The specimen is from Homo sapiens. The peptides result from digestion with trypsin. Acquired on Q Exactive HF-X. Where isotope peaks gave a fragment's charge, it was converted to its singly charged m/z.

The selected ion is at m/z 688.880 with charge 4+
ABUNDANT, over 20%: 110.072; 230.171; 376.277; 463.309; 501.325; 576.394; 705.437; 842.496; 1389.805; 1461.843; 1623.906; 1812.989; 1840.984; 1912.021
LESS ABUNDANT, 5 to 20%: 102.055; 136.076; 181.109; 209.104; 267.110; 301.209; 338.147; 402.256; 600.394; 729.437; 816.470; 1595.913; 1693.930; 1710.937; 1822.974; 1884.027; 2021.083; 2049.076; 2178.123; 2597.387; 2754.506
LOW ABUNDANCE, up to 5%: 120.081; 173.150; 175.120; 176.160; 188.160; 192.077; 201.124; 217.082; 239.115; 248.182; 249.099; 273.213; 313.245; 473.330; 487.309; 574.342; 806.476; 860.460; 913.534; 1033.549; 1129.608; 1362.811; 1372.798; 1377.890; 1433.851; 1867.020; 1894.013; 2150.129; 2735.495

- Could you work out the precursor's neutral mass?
  Taking the proton mass 1.00728 off the m/z and then multiplying by 4 gives 2751.491 Da.

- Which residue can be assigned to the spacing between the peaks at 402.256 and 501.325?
  The gap comes to 99.069. The residue that fits is valine (V), residue mass 99.068.

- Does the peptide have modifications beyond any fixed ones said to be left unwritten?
  Yes, report a TMT 6/10/11-plex tag on the N-terminus, a TMT 6/10/11-plex tag on K9 and a TMT 6/10/11-plex tag on K19.

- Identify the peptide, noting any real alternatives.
  [+229.1629]-ATVVESSEK[+229.1629]AYSEAHEISK[+229.1629] (prob. 0.99)

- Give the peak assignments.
  102.055: immonium E; 110.072: immonium H; 136.076: immonium Y; 181.109: int(AH-CO); 201.124: int(TV); 209.104: int(AH); 217.082: int(ES); 230.171: tag ion; 239.115: int(HE-CO); 249.099: int(HE-H2O); 267.110: int(HE); 273.213: a(1); 301.209: b(1); 338.147: int(EAH); 376.277: y(1); 402.256: b(2); 463.309: y(2); 473.330: a(3); 487.309: int(EK[+229.1629]); 501.325: b(3); 574.342: int(SEK[+229.1629]); 576.394: y(3); 600.394: b(4); 705.437: y(4); 729.437: b(5); 816.470: b(6); 842.496: y(5); 913.534: y(6); 1129.608: y(8); 1389.805: b(9); 1595.913: a(11); 1623.906: b(11); 1710.937: b(12)